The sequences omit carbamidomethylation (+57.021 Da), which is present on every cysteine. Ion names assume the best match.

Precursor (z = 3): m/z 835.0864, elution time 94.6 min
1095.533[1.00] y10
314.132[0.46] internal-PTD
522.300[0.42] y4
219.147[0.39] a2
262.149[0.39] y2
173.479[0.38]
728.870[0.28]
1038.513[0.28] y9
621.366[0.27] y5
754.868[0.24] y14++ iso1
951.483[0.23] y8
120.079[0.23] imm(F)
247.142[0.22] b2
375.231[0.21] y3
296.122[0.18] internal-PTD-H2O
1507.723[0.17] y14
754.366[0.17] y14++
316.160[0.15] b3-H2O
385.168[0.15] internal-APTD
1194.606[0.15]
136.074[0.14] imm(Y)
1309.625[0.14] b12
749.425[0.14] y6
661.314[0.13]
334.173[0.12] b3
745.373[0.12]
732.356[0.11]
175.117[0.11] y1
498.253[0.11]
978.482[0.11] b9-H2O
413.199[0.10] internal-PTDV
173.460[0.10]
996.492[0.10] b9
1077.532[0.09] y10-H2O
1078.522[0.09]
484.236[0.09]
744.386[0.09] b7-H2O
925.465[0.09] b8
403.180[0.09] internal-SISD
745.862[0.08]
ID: FVSISDLYAPTDVGSDSQVFISR (prob. 99%)
Modified residues: none | Formula: C112H171N27O38 | Error: +3.8 ppm | Explained intensity: 80% | Backbone bonds with an ion: 14 of 22 | Precursor neutral mass: 2502.237 Da

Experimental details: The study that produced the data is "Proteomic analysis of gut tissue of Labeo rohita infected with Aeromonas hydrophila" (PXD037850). organism=Labeo rohita. Sample conditions: material: intestine tissue; treatment: vehicle (PBS injection); time: 48 hours post infection. The digest was prepared with trypsin. The instrument in this experiment was Orbitrap Fusion; ions were fragmented by HCD.